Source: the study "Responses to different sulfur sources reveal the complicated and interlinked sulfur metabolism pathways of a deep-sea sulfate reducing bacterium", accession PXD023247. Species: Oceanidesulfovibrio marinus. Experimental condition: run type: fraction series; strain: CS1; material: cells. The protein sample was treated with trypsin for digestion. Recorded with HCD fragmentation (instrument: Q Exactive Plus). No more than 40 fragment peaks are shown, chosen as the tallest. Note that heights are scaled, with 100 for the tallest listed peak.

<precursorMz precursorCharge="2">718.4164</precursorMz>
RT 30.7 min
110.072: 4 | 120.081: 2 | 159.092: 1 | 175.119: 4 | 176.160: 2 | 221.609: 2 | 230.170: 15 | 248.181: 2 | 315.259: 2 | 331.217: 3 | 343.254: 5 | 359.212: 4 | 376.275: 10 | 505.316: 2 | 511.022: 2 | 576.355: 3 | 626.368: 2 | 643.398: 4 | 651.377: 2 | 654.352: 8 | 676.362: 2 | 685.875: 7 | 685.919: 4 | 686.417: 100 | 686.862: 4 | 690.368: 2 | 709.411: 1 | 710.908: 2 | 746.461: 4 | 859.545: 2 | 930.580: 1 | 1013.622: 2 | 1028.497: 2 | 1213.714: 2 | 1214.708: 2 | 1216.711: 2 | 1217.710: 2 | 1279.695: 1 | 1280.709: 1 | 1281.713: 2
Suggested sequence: [TMT6plex]-EM[Oxidation]ALGLAEK[TMT6plex]
Conf.: 0.99
Mods: a TMT 6/10/11-plex tag on the N-terminus, oxidation on M2 and a TMT 6/10/11-plex tag on K9 | Elemental formula: C57[13C]8H112N12[15N]2O19S | Calculated mass: 1434.8158 Da | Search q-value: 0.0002 | Protein match: RNA-binding protein KhpB (khpB, A0A6P1ZNG0) | Location: 155-163 | Organism: Oceanidesulfovibrio marinus | Order not fixed by the main ion series: G5-L6
Peak identities: 686.417 is precursor-CH4SO++, 230.170 is cleaved tag, 376.275 is y1, 746.461 is y5, 359.212 is b1, 576.355 is y3, 331.217 is a1, 505.316 is y2, 690.368 is b4, 626.368 is b4-CH4SO, 1013.622 is y8-CH4SO, 859.545 is y6, 930.580 is y7, 709.411 is precursor-H2O++